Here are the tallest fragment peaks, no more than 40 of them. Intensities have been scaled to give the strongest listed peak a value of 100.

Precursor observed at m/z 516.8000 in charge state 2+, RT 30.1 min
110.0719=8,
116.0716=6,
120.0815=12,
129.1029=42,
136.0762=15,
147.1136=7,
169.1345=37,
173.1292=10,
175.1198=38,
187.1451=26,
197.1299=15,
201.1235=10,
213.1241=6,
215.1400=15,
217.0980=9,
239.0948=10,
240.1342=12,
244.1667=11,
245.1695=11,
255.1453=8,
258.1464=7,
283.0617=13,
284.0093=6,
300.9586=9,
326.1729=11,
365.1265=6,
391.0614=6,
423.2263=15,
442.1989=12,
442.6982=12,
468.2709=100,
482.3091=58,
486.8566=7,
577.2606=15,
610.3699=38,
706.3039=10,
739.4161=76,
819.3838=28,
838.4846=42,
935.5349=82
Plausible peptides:
#1 PPVEQPLPR (high, 99%)
Mods: none | Formula: C47H77N13O13 | Calculated monoisotopic mass: 1031.5764 Da | Mass error: +8.8 ppm | Intensity explained: 61% | Bonds covered: 6 of 8 | From protein: Plexin-B1 (PLXNB1, O43157) | Species: Homo sapiens | Observed mass: 1031.585 Da
Fragment assignments: 468.2709 = y8++, 935.5349 = y8, 739.4161 = y6, 482.3091 = y4, 838.4846 = y7, 610.3699 = y5, 175.1198 = y1, 169.1345 = int(PV-CO), 197.1299 = int(PV), 423.2263 = b4, 326.1729 = int(PVE), 255.1453 = y2-NH3

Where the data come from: The sample was prepared from Homo sapiens. Fragmentation type: HCD.